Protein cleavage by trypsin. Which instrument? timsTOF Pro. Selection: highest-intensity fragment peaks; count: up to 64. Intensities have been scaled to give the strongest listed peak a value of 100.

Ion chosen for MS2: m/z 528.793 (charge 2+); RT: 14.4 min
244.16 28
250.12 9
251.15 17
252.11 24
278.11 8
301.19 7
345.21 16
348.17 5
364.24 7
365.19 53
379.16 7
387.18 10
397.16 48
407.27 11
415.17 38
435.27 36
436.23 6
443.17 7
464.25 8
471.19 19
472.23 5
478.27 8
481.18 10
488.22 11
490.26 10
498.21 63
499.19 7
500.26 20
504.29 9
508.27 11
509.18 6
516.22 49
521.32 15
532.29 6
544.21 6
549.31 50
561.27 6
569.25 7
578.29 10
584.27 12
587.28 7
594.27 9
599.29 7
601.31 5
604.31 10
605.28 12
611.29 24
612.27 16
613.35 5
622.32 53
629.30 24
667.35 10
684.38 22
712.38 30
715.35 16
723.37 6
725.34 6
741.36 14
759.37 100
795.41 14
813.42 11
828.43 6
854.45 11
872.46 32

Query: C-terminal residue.
It is lysine (K).

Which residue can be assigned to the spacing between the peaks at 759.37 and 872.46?
The step is 113.09; leucine or isoleucine (L/I) has residue mass 113.08 and matches it.

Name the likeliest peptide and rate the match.
AIIHNYTPK - 99%

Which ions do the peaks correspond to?
244.16: y2
345.21: y3
364.24: internal IIH
365.19: internal IHN
379.16: internal NYT
407.27: a4
415.17: internal HNY
435.27: b4
478.27: internal IIHN
490.26: y4-18
508.27: y4
516.22: internal HNYT
521.32: a5
532.29: b5-17
549.31: b5
604.31: y5-18
605.28: y5-17
622.32: y5
684.38: a6
712.38: b6
741.36: y6-18
759.37: y6
795.41: b7-18
813.42: b7
854.45: y7-18
872.46: y7

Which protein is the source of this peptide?
Complement C3 (LOC113049641, A0A6P6K6U1, Carassius auratus), residues 837 to 845; number of other genes with the same peptide: 27.